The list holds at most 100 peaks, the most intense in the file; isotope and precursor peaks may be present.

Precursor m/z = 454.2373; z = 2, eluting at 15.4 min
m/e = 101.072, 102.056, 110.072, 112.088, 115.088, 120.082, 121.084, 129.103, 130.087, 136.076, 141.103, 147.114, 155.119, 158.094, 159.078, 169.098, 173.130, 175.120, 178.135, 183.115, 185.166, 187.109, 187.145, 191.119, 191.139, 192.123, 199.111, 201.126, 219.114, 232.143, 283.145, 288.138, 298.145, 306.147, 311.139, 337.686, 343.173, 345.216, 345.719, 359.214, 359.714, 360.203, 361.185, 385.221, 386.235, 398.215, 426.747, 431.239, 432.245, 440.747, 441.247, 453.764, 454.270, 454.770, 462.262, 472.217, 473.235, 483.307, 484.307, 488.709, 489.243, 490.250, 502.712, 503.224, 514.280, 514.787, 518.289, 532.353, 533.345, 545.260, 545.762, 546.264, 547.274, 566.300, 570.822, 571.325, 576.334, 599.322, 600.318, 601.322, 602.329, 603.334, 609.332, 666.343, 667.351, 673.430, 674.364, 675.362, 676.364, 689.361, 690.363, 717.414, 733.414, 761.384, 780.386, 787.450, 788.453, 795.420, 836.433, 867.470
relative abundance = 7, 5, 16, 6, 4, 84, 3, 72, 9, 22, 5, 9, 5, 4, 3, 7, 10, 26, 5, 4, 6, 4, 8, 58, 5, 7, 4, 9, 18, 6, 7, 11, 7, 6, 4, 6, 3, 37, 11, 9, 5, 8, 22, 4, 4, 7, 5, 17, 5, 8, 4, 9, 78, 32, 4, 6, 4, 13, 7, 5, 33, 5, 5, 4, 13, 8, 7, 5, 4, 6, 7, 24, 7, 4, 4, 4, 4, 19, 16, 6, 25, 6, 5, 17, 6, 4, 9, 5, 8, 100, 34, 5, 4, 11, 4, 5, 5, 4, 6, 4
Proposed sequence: AFSLQGER
Confidence: 0.99
Also possible: none found
Error: +4.5 ppm; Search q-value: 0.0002; Source protein: O-antigen ligase-related protein (DEACI_0241, A0A8S0Y1L6); Location: 468-475; Measured neutral mass: 906.460 Da; Order not fixed by the main ion series: G6-E7
Fragment ions: 101.07: Q immonium, 102.06: E immonium, 112.09: R-NH3 immonium, 120.08: F immonium, 121.08: F immonium 13C, 158.09: y1-NH3, 175.12: y1, 191.12: a2, 192.12: a2 13C, 219.11: b2, 288.14: b3-H2O, 306.15: b3, 343.17: y3-H2O, 361.19: y3, 472.22: y4-NH3, 489.24: y4, 490.25: y4 13C, 602.33: y5, 603.33: y5 13C, 689.36: y6, 690.36: y6 13C, 836.43: y7
Probably mixed in: LVRNPHYFLKDAQGR (4+, m/z 454.25): 232.14: y2, 360.20: y3, 431.24: y4, 483.31: b4, 546.26: y5, 674.36: y6, 787.45: y7

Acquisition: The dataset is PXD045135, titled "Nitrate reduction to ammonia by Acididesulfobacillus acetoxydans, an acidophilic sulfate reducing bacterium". Sample species: Acididesulfobacillus acetoxydans. Proteolytic enzyme: trypsin. Fragmentation by HCD; spectra measured on Orbitrap Exploris 480.